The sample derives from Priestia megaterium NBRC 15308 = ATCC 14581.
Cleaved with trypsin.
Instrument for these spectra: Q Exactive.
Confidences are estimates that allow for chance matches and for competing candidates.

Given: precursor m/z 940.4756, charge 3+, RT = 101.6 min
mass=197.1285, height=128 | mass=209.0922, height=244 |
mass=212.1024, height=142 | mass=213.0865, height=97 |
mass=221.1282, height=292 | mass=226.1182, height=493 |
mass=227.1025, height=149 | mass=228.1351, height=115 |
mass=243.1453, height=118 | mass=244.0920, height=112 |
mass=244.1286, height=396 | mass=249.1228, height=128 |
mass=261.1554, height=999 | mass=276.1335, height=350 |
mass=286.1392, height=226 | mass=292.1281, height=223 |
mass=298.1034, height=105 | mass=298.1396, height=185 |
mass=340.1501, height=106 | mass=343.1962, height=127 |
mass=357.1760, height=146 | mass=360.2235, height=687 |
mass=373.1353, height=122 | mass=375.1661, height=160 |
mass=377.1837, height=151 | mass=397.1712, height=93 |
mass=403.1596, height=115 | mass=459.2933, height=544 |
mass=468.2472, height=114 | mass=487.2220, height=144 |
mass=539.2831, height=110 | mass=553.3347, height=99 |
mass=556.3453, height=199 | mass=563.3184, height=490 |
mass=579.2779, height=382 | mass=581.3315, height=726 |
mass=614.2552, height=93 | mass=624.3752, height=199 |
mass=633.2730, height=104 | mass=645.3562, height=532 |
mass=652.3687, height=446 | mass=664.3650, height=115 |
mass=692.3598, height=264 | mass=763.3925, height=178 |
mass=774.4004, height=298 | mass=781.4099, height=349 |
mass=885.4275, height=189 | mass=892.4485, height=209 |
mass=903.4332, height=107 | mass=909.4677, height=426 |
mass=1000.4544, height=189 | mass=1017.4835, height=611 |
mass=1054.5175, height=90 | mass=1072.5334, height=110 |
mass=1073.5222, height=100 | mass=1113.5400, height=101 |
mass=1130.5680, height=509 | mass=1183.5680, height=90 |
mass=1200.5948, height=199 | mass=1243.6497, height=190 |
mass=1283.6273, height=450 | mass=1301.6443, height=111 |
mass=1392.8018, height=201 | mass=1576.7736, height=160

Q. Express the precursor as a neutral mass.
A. 2818.405 Da, the result of (m/z minus 1.00728) times 3.

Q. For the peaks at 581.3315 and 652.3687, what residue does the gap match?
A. The interval measures 71.0372 and matches alanine (A), residue mass 71.0371.

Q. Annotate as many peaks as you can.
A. {"y2 +NK": 261.1554, "y3 +V": 360.2235, "y4 +V": 459.2933, "y6 +GE": 645.3562, "y7 +E": 774.4004, "y8 +E": 903.4332, "y9 +N": 1017.4835, "y10 +L": 1130.5680, "y11 +I": 1243.6497, "b3 +[-17.0265]-QLD": 340.1501, "b4 +K": 468.2472, "b5 +I": 581.3315, "b6 +A": 652.3687, "b7 +E": 781.4099, "b8 +Q": 909.4677, "b9 +Y": 1072.5334, "b10 +Q": 1200.5948, "b11 +T": 1301.6443, "b13 +FQ": 1576.7736, "y2-18": 243.1453, "y2-17": 244.1286, "y3-17": 343.1962, "y8-18": 885.4275, "y9-17": 1000.4544, "y10-17": 1113.5400, "b5-18": 563.3184, "b7-18": 763.3925, "b8-17": 892.4485, "b9-18": 1054.5175, "b10-17": 1183.5680, "b11-18": 1283.6273, "a2": 197.1285, "a5": 553.3347, "a6": 624.3752, "internal TF-28": 221.1282, "internal LN": 228.1351, "internal NE": 244.0920, "internal TF": 249.1228, "internal FQ": 276.1335, "internal GEV": 286.1392, "internal QY": 292.1281, "internal LNE": 357.1760, "internal NEE": 373.1353, "internal QTF": 377.1837}

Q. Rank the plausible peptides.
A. {"[-17.0265]-QLDKIAEQYQTFQILNEEGEVVNK": "very strong"}

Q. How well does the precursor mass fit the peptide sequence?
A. From the calculated m/z, 940.4748, an error of +0.9 ppm follows.

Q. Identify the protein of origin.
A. Pyruvate dehydrogenase E1 component subunit alpha (pdhA, A0A0B6ALP0), residues 15 to 38.

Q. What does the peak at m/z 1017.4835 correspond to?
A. What appears at m/z 1017.4835 is y9, namely the last 9 residues (NEEGEVVNK), charge 1+.